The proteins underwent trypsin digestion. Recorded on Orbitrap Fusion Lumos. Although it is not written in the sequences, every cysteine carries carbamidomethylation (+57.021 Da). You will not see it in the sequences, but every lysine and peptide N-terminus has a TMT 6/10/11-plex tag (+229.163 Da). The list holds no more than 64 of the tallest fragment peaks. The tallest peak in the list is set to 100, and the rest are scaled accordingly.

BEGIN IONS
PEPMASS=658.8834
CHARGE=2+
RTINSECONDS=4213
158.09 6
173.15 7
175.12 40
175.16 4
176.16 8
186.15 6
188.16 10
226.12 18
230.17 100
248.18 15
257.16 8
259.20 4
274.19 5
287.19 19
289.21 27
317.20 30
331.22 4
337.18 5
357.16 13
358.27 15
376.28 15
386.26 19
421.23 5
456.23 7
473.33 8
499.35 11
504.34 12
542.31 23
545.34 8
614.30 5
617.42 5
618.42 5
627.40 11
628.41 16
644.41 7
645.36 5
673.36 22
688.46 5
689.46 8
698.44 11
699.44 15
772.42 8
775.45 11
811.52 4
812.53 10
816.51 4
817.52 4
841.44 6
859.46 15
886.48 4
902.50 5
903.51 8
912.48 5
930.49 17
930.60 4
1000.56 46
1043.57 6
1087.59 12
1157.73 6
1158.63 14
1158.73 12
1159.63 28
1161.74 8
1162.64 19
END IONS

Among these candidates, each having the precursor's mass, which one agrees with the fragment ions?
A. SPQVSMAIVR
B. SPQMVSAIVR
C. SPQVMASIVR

SPQMVSAIVR, option B.

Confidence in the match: high, 99%
Ions assigned:
175.12: y1
274.19: y2
545.34: y5
644.41: y6
775.45: y7
903.51: y8
1000.56: y9
317.20: b1
542.31: b3
673.36: b4
772.42: b5
859.46: b6
930.49: b7
1043.57: b8
158.09: y1-NH3
257.16: y2-NH3
886.48: y8-NH3
841.44: b6-H2O
912.48: b7-H2O
289.21: a1
386.26: a2
645.36: a4
902.50: a7
357.16: PQM internal
456.23: PQMV internal
614.30: PQMVSA internal
230.17: cleaved tag
Likely also present: GVIQAIQK (2+), giving y1 376.28, b3 499.35, y2 504.34, y3 617.42, b4 627.40, y4 688.46, b5 698.44, b6 811.52, y5 816.51